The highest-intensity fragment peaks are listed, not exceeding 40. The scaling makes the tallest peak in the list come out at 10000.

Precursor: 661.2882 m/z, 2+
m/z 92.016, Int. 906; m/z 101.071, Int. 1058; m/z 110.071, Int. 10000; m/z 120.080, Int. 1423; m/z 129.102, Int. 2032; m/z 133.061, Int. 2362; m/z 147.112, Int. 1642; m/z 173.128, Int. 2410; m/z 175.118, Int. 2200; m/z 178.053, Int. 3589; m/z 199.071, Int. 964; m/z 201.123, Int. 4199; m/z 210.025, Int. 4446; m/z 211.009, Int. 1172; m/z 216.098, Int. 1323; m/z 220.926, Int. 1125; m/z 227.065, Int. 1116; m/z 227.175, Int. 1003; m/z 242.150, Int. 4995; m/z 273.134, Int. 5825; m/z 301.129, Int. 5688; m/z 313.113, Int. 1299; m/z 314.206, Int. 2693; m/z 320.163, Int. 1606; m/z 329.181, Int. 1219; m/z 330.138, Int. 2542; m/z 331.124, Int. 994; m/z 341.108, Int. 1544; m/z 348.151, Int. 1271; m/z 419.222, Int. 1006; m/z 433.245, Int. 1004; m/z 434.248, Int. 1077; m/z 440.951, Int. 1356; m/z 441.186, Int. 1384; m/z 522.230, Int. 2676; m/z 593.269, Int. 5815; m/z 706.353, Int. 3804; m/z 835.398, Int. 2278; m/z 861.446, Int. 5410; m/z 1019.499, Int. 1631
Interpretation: EDNQEIASMER (firm)
Mods: none | Chemical formula: C51H84N16O23S | Backbone bonds with an ion: 5 of 10 | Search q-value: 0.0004 | Taxon: Mus musculus
Labelled peaks: 593.269 is y5; 706.353 is y6; 522.230 is y4; 835.398 is y7; 175.118 is y1; 341.108 is b3-H2O; 227.065 is b2-H2O; 101.071 is imm(Q); 331.124 is a3

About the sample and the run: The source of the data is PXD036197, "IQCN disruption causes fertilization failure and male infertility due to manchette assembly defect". The biological source of the sample is Mus musculus. Sample details: strain: C57BL/6J; material: testis; time: 8 weeks of age; extract: calmodulin immunoprecipitation eluate. The protease used was trypsin. What were the spectra measured on? Q Exactive HF. Fragment m/z values are singly charged equivalents where a charge could be assigned, and as recorded otherwise.